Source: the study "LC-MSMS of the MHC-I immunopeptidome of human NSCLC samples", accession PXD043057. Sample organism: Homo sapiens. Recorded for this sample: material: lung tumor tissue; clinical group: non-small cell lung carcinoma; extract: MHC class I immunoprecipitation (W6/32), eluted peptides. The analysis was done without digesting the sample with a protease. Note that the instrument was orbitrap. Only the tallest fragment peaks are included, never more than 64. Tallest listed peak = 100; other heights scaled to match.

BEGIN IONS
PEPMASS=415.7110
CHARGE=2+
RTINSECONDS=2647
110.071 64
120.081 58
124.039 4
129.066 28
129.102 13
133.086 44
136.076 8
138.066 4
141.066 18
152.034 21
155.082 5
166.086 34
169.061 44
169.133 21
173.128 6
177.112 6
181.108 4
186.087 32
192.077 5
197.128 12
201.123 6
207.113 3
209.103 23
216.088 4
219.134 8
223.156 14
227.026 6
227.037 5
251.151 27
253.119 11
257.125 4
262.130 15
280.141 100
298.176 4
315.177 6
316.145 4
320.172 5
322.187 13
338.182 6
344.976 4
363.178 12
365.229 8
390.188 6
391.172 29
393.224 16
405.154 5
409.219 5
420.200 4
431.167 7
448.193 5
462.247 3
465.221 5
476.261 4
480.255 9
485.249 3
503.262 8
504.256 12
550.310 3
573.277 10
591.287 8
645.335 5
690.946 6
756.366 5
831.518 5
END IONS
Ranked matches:
#1 GQAAHLSF (confidence 0.99)
Monoisotopic mass: 829.4083 Da
Bond coverage: 6 of 7
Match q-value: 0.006
Protein match: Cytochrome P450 1B1 (CYP1B1, Q16678)
Location: 67-74
Taxon: Homo sapiens
Precursor neutral mass: 829.407 Da
Explained peaks: y1 = 166.09; y2 = 253.12; y4 = 503.26; y6 = 645.34; b2 = 186.09; b3 = 257.13; b5 = 465.22; y4-H2O = 485.25; y7-NH3 = 756.37; b2-NH3 = 169.06; b5-NH3 = 448.19; AAH internal = 280.14; HLS-H2O internal = 320.17; AHL internal = 322.19; HLS internal = 338.18; AAHL internal = 393.22; AHLS internal = 409.22; immonium H = 110.07; immonium F = 120.08